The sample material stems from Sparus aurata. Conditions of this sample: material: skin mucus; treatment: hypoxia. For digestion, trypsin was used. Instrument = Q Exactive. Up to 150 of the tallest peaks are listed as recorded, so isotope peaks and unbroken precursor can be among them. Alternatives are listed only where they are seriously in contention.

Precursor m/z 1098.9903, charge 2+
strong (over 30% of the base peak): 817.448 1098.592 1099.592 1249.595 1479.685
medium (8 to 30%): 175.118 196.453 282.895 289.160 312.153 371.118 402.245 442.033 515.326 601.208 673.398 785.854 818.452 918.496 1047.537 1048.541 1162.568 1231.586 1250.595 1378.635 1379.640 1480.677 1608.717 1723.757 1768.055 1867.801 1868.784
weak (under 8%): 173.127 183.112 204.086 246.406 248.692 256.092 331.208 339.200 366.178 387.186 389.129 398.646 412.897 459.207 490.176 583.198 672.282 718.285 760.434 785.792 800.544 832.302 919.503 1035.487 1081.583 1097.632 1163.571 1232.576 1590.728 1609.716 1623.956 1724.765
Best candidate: VTEGSDETESDETGSGTLLNR
Confidence: 99%
Could also be: none
PTMs: none | Theoretical neutral mass: 2195.9666 Da | Precursor error: -0.2 ppm | Matched intensity: 57% | Bond coverage: 17 of 20 | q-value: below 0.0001 | From protein: NACHT domain-containing protein (A0A671TXL8) | Protein positions: 30-50 | Organism: Sparus aurata | Measured neutral mass: 2195.966 Da | Order not fixed by the main ion series: V1-E3, G16-T17
Interpreted peaks: {"173.127": "a2", "175.118": "y1", "183.112": "b2-H2O", "289.160": "y2", "312.153": "b3-H2O", "387.186": "b4", "389.129": "internal-EGSD", "402.245": "y3", "515.326": "y4", "673.398": "y6", "718.285": "b7", "760.434": "y7", "817.448": "y8", "818.452": "y8 iso1", "918.496": "y9", "919.503": "y9 iso1", "1047.537": "y10", "1048.541": "y10 iso1", "1162.568": "y11", "1163.571": "y11 iso1", "1231.586": "y12-H2O", "1249.595": "y12", "1250.595": "y12 iso1", "1378.635": "y13", "1379.640": "y13 iso1", "1479.685": "y14", "1480.677": "y14 iso1", "1590.728": "y15-H2O", "1608.717": "y15", "1609.716": "y15 iso1", "1723.757": "y16", "1724.765": "y16 iso1", "1867.801": "y18"}